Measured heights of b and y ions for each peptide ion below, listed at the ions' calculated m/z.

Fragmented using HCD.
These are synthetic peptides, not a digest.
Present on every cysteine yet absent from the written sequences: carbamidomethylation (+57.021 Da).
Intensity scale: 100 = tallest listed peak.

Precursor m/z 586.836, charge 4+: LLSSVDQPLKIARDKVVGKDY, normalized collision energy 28
182.0812|10 <y1>
227.1754|16 <b2>
297.1081|2 <y2>
314.2074|2 <b3>
425.2031|2 <y3>
482.2245|2 <y4>
577.3369|2 <y15+++>
581.2930|5 <y5>
615.6791|5 <y16+++>
632.3564|1 <y11++>
648.7020|10 <y17+++>
677.7126|13 <y18+++>
696.4039|1 <y12++>
706.7233|100 <y19+++>
744.4180|13 <y20+++>
801.4723|8 <y14++>
865.5016|2 <y15++>
923.0151|6 <y16++>
972.5493|2 <y17++>

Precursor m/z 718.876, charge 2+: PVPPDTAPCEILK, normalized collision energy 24
197.1284|2 <b2>
572.2894|1 <y10++>
620.8157|100 <y11++>
1143.5714|2 <y10>
1240.6241|3 <y11>

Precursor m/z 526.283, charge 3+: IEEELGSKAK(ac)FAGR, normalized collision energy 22
243.1339|23 <b2>
372.1765|4 <b3>
410.2454|1 <y7++>
450.2459|3 <y4>
453.7614|2 <y8++>
482.2722|29 <y9++>
501.2191|5 <b4>
538.8142|16 <y10++>
564.3008|1 <b10++>
603.3355|17 <y11++>
614.3032|3 <b5>
667.8568|100 <y12++>
691.3886|1 <y6>
732.3781|38 <y13++>

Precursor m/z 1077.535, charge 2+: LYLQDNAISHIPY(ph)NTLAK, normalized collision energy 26
147.1128|7 <y1>
218.1499|15 <y2>
277.1547|8 <b2>
390.2387|4 <b3>
633.3243|5 <b5>
761.3767|18 <y13++>
818.8902|6 <y14++>
886.4070|100 <y7>
912.4218|17 <b15++>
939.4615|24 <y16++>
999.4911|19 <y8>
1004.4824|4 <b17++>
1020.9932|6 <y17++>
1136.5499|14 <y9>
1155.5793|23 <b10>
1223.5820|35 <y10>
1268.6633|66 <b11>
1336.6661|6 <y11>

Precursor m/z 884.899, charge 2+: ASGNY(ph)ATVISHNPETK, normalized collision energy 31
147.1128|12 <y1>
159.0764|5 <b2>
248.1605|39 <y2>
330.1408|5 <b4>
474.2558|82 <y4>
573.1705|40 <b5>
588.2988|38 <y5>
644.2076|17 <b6>
648.2744|4 <b12++>
720.3320|6 <y12++>
725.3577|28 <y6>
745.2552|11 <b7>
777.3534|18 <y13++>
805.8641|37 <y14++>
812.3897|99 <y7>
844.3237|12 <b8>
849.3802|17 <y15++>
925.4738|100 <y8>
957.4077|6 <b9>
1024.5422|46 <y9>
1125.5898|53 <y10>
1196.6270|50 <y11>
1295.5416|30 <b12>
1439.6566|4 <y12>
1521.6370|10 <b14>

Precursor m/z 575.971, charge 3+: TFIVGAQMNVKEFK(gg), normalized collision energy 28
249.1234|100 <b2>
261.1557|33 <y1>
362.2074|35 <b3>
408.2242|15 <y2>
461.2758|7 <b4>
505.2604|4 <y7++>
537.2667|3 <y3>
569.2897|9 <y8++>
604.8082|18 <y9++>
633.3190|40 <y10++>
665.3617|23 <y4>
682.8532|61 <y11++>
717.3930|4 <b7>
739.3952|42 <y12++>
764.4301|13 <y5>
812.9294|2 <y13++>
878.4730|28 <y6>
1009.5135|30 <y7>
1137.5721|8 <y8>
1208.6093|3 <y9>
1265.6307|13 <y10>

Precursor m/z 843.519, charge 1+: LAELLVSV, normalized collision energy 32
185.1284|22 <b2>
205.1183|8 <y2>
304.1867|2 <y3>
314.1711|99 <b3>
417.2708|2 <y4>
427.2551|100 <b4>
530.3548|1 <y5>
540.3392|37 <b5>
639.4076|10 <b6>
726.4396|2 <b7>

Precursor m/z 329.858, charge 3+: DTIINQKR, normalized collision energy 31
175.1190|30 <y1>
217.0819|14 <b2>
273.1613|10 <y4++>
303.2139|10 <y2>
329.7034|19 <y5++>
431.2725|16 <y3>
545.3154|100 <y4>
658.3995|36 <y5>

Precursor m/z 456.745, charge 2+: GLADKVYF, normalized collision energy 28
166.0863|51 <y1>
171.1128|69 <b2>
242.1499|7 <b3>
329.1496|16 <y2>
357.1768|5 <b4>
428.2180|4 <y3>
485.2718|5 <b5>
556.3130|13 <y4>
584.3402|30 <b6>
671.3399|31 <y5>
742.3770|100 <y6>
747.4036|27 <b7>